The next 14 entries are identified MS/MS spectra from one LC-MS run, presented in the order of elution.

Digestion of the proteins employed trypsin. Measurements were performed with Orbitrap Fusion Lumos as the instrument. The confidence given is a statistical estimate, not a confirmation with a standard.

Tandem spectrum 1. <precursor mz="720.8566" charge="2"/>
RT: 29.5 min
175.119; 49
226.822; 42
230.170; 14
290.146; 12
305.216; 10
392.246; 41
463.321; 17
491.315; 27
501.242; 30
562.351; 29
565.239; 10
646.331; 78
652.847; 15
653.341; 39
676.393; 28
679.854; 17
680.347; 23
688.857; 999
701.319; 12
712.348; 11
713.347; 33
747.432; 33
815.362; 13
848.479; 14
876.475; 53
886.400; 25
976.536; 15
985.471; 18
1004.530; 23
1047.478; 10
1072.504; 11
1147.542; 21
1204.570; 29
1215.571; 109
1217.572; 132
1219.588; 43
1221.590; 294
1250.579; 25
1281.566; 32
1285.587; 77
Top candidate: [TMTpro]-SVANAEQM[Oxidation]DR
Match probability: 90%
Not ruled out: -
Annotated peaks: 688.86: precursor-CH4SO²⁺, 876.48: b6, 175.12: y1, 392.25: b1, 747.43: b5, 501.24: y4-CH4SO, 562.35: b3, 676.39: b4, 491.32: b2, 886.40: y8-CH4SO, 1004.53: b7, 985.47: y9-CH4SO, 463.32: a2, 976.54: a7, 848.48: a6, 815.36: y7-CH4SO, 701.32: y6-CH4SO, 290.15: y2, 712.35: precursor-NH3²⁺, 565.24: y4, 305.22: whole tag

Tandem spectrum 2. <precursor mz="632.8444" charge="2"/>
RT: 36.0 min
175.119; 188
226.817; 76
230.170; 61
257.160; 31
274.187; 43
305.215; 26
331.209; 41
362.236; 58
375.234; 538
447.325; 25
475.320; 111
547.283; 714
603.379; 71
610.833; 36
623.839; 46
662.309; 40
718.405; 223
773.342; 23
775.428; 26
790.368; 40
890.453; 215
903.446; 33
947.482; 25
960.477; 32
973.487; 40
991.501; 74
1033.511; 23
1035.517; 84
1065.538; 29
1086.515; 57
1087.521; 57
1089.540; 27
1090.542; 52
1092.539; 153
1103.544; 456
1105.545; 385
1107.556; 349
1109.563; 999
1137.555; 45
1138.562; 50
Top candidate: [TMTpro]-GIQDGDTVR
Match probability: 99%
Not ruled out: -
Annotated peaks: 547.28: y5, 375.23: y3, 718.41: b4, 890.45: b6, 175.12: y1, 475.32: b2, 991.50: b7, 603.38: b3, 362.24: b1, 623.84: precursor-H2O²⁺, 274.19: y2, 973.49: b7-H2O, 662.31: y6, 790.37: y7, 903.45: y8, 257.16: y2-NH3, 305.22: whole tag, 775.43: b5, 447.33: a2, 773.34: y7-NH3

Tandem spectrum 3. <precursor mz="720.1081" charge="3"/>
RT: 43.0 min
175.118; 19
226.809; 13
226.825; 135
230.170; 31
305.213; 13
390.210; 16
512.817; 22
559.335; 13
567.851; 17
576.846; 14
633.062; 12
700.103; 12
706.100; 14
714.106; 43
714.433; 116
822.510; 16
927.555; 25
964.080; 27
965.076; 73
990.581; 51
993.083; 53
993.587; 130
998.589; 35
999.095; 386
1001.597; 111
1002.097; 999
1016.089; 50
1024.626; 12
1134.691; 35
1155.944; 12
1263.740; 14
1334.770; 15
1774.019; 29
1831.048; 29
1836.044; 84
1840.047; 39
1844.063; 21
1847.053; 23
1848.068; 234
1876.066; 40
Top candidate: [TMTpro]-SK[TMTpro]AEQALK[TMTpro]QSR
Match probability: 90%
Not ruled out: -
Annotated peaks: 714.43: precursor-NH3³⁺, 714.11: precursor-H2O³⁺, 1134.69: y7, 512.82: b4²⁺, 175.12: y1, 567.85: y7²⁺, 822.51: y4, 390.21: y3, 1334.77: y9, 576.85: b5²⁺, 1263.74: y8, 305.21: whole tag, 559.34: y7-NH3²⁺, 1024.63: b4

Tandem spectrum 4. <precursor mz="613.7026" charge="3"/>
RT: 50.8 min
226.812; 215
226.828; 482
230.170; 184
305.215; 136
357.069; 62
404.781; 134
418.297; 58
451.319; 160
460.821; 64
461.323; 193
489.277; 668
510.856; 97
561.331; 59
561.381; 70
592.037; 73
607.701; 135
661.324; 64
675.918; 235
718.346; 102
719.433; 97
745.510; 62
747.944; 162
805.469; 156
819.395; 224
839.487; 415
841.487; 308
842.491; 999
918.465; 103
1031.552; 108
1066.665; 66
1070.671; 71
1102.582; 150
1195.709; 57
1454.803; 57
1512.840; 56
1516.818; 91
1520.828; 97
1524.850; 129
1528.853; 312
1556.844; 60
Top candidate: [TMTpro]-K[TMTpro]ALVTGGDSGIGR
Match probability: 99%
Not ruled out: -
Annotated peaks: 489.28: y5, 675.92: b8²⁺, 819.40: y9, 461.32: b3²⁺, 747.94: b10²⁺, 1102.58: y12, 305.22: whole tag, 607.70: precursor-H2O³⁺, 404.78: b2²⁺, 1031.55: y11, 918.47: y10, 718.35: y8, 510.86: b4²⁺, 719.43: b9²⁺, 561.38: b5²⁺, 661.32: y7

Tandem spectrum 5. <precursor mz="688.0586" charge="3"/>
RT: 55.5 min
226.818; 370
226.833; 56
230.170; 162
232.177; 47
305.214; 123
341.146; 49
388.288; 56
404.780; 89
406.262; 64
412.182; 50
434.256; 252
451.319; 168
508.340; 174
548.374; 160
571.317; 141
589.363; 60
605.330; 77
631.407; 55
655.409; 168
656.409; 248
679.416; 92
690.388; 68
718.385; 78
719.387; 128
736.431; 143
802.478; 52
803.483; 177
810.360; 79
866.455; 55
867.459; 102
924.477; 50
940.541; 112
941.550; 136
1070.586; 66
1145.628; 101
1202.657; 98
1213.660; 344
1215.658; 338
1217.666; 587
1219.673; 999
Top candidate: [TMTpro]-VGIGPSSSHTVGPMK[TMTpro]
Match probability: 90%
Not ruled out: -
Annotated peaks: 451.32: y1, 736.43: y4, 305.21: whole tag, 679.42: y3, 605.33: b10-H2O²⁺, 631.41: b4

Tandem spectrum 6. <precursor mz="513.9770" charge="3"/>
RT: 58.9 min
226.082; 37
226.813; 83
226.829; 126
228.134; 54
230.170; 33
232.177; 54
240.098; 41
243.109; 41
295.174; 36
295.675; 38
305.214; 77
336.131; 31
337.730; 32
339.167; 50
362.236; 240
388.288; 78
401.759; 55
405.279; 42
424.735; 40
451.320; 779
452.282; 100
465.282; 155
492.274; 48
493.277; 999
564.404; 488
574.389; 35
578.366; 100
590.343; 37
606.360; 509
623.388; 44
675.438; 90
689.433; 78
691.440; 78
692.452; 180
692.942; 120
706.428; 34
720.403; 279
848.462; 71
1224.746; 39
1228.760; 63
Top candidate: [TMTpro]-GMLNQQLK[TMTpro]
Match probability: 99%
Not ruled out: -
Annotated peaks: 493.28: b2, 451.32: y1, 606.36: b3, 564.40: y2, 720.40: b4, 362.24: b1, 465.28: a2, 578.37: a3, 675.44: y3-NH3, 305.21: whole tag, 848.46: b5, 228.13: internal-LN, 243.11: internal-NQ

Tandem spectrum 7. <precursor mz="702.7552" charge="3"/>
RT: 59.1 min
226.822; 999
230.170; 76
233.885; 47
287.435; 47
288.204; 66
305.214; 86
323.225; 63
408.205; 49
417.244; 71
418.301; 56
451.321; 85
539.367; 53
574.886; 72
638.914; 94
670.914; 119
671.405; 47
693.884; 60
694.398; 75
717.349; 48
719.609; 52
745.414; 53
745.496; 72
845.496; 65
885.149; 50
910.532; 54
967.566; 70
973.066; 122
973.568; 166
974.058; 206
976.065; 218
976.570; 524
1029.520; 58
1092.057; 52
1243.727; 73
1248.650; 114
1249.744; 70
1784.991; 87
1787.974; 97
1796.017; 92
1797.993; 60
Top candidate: [TMTpro]-LK[TMTpro]VQAQIQGDEIR
Match probability: 90%
Not ruled out: -
Annotated peaks: 638.91: b6²⁺, 305.21: whole tag, 574.89: b5²⁺, 417.24: y3, 288.20: y2, 845.50: b10²⁺, 1029.52: y9, 418.30: b1, 539.37: b4²⁺, 717.35: y6

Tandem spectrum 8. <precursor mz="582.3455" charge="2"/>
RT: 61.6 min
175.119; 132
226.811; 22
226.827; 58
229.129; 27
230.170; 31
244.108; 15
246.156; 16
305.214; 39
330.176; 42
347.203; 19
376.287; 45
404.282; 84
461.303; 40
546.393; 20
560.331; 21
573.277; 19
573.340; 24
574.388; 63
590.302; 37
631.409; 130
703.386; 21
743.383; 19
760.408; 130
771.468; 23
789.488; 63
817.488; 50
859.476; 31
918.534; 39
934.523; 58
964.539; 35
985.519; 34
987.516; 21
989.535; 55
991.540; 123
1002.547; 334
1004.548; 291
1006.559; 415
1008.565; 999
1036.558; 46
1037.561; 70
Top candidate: [TMTpro]-VGIGWTAR
Match probability: 99%
Not ruled out: -
Annotated peaks: 175.12: y1, 760.41: y7, 631.41: b4, 404.28: b1, 574.39: b3, 789.49: a5, 817.49: b5, 376.29: a1, 330.18: y3-NH3, 461.30: b2, 918.53: b6, 305.21: whole tag, 590.30: y5, 229.13: y2-NH3, 573.34: precursor-H2O²⁺, 703.39: y6, 546.39: a3, 743.38: y7-NH3, 347.20: y3, 573.28: y5-NH3, 246.16: y2

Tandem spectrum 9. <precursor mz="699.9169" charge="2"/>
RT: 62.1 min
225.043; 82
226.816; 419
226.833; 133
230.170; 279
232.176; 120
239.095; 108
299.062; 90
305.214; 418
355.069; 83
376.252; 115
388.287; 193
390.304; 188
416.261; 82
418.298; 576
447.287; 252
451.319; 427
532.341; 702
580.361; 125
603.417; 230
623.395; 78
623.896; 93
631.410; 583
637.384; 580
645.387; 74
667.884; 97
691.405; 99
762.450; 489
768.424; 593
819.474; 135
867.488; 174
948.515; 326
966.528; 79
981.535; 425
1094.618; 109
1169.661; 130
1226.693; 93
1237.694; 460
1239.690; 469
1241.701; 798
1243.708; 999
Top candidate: [TMTpro]-LNVMGEK[TMTpro]
Match probability: 99%
Not ruled out: -
Annotated peaks: 532.34: b2, 768.42: y4, 631.41: b3, 637.38: y3, 418.30: b1, 762.45: b4, 451.32: y1, 981.54: y6, 305.21: whole tag, 948.52: b6, 603.42: a3, 390.30: a1, 867.49: y5, 819.47: b5, 580.36: y2, 691.41: precursor-NH3²⁺

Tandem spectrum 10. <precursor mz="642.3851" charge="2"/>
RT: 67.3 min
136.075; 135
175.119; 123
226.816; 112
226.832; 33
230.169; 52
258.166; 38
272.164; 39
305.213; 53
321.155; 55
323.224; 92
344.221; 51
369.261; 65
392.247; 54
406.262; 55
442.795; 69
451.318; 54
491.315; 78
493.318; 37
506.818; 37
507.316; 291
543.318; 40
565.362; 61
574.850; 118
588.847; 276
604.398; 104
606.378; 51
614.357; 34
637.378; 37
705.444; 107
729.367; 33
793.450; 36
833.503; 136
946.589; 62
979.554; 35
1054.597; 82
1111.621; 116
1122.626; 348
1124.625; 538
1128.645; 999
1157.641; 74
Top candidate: [TMTpro]-SVLTQLYR
Match probability: 99%
Not ruled out: -
Annotated peaks: 833.50: b5, 136.08: immonium Y, 175.12: y1, 705.44: b4, 604.40: b3, 491.32: b2, 946.59: b6, 321.16: y2-NH3, 392.25: b1, 305.21: whole tag, 793.45: y6

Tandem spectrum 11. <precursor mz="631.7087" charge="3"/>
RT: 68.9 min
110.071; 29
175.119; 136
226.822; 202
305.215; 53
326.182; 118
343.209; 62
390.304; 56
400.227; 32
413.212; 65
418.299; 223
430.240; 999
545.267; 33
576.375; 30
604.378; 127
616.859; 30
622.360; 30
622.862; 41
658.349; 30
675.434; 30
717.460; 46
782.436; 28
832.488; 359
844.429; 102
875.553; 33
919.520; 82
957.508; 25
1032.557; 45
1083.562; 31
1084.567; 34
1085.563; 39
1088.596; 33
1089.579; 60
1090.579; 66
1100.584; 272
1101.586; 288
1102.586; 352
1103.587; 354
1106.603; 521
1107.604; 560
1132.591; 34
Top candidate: [TMTpro]-TIGVISHVEAMK[TMTpro]
Match probability: 85%
Not ruled out: something unlisted - 15%
Annotated peaks: 305.22: whole tag, 875.55: b6, 675.43: b4, 576.38: b3, 110.07: immonium H, 782.44: y4
Probable co-eluting peptide: [TMTpro]-LWIDSPAR, charge 2, m/z 631.36; its peaks: 175.12: y1, 343.21: y3, 430.24: y4, 545.27: y5, 604.38: b2, 658.35: y6, 717.46: b3, 832.49: b4, 844.43: y7, 919.52: b5

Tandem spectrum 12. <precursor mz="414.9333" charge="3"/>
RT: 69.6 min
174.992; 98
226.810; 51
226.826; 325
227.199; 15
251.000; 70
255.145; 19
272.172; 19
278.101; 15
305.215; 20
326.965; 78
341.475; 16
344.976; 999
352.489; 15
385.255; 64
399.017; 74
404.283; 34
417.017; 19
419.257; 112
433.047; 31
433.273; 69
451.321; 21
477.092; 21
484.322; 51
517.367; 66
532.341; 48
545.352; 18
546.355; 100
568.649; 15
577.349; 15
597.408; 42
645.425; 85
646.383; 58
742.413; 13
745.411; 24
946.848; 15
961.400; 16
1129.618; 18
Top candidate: [TMTpro]-NINLVIPR
Match probability: 90%
Not ruled out: -
Annotated peaks: 419.26: b1, 385.26: y3, 646.38: b3, 484.32: y4, 532.34: b2, 597.41: y5, 305.22: whole tag, 272.17: y2, 255.15: y2-NH3

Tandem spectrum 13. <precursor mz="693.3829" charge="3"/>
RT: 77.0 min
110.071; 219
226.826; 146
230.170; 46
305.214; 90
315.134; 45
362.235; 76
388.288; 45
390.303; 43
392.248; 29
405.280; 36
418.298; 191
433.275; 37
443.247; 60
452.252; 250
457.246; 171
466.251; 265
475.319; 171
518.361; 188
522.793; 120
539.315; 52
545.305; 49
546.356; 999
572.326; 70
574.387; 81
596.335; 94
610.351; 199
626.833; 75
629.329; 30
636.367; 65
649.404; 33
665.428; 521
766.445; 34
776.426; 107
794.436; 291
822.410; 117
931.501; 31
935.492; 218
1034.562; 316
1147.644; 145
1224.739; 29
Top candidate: [TMTpro]-FSAPSHIVLENVTFGR
Match probability: 90%
Not ruled out: -
Annotated peaks: 1034.56: y9, 794.44: b5, 466.25: b6²⁺, 110.07: immonium H, 935.49: y8, 610.35: b3, 457.25: b6-H2O²⁺, 1147.64: y10, 522.79: b7²⁺, 822.41: y7, 776.43: b5-H2O, 305.21: whole tag, 572.33: b8²⁺, 539.32: b2, 766.45: a5, 931.50: b6

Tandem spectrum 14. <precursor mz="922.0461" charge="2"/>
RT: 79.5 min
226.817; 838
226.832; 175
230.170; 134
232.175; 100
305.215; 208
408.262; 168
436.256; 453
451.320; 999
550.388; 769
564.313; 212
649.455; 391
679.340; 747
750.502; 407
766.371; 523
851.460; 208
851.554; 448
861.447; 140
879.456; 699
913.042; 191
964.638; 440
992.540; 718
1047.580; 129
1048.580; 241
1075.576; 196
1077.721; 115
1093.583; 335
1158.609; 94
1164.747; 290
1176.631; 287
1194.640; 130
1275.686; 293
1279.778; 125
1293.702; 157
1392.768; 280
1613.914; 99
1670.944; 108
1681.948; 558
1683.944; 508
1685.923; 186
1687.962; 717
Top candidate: [TMTpro]-MQDSILTTVVK[TMTpro]
Match probability: 99%
Not ruled out: -
Annotated peaks: 451.32: y1, 550.39: y2, 679.34: b3, 992.54: b6, 879.46: b5, 766.37: b4, 436.26: b1, 851.55: y5, 964.64: y6, 750.50: y4, 649.46: y3, 1093.58: b7, 1275.69: b9-H2O, 1164.75: y8, 1176.63: b8-H2O, 1392.77: b10, 564.31: b2, 851.46: a5, 305.22: whole tag, 1075.58: b7-H2O, 913.04: precursor-H2O²⁺, 408.26: a1, 1293.70: b9, 861.45: b5-H2O, 1194.64: b8, 1279.78: y9, 1077.72: y7